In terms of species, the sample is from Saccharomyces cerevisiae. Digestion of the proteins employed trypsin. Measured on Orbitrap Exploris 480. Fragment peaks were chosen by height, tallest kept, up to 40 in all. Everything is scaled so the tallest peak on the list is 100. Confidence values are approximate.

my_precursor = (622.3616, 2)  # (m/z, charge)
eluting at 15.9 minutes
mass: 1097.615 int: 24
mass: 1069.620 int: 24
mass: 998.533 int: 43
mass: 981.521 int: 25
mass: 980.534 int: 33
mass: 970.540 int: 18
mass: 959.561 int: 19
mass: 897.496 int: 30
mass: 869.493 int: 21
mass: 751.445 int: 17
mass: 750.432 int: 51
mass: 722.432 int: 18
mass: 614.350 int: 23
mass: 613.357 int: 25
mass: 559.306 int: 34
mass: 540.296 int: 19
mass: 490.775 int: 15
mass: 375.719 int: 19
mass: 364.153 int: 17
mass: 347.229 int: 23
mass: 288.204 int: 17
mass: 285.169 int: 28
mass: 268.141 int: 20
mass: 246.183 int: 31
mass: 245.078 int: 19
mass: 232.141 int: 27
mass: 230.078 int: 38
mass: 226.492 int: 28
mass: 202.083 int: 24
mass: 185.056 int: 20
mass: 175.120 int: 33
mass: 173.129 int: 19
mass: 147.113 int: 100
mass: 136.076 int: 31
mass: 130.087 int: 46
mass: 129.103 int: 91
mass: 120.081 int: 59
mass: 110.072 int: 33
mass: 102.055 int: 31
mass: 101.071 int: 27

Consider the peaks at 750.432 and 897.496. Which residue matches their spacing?
Between the peaks lies a gap of 147.064, matching phenylalanine (F), for which the residue mass is 147.068.

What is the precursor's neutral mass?
1242.709 Da, where the mass equals 2 times (m/z − 1.00728).

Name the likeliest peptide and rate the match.
QRPGTPLFTVK (0.99)

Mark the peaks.
y1 147.11
y2 246.18
y3 347.23
y9 959.56
b2 285.17
b5 540.30
b7 750.43
b7++ 375.72
b8 897.50
b9 998.53
b10 1097.62
y1-H2O 129.10
y1-NH3 130.09
b2-NH3 268.14
b9-H2O 980.53
b9-NH3 981.52
b9-H2O++ 490.78
a1 101.07
a7 722.43
a10 1069.62
precursor-H2O++ 613.36
immonium F 120.08

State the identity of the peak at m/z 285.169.
m/z 285.169 = b2; the first 2 residues (QR), charge 1+.

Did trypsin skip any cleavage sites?
Count: 0.

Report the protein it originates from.
Elongation factor 2 (EFT1, P32324), residues 759 to 769.

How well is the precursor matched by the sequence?
Taking 622.3615 as the calculated m/z, the error equals +0.2 ppm.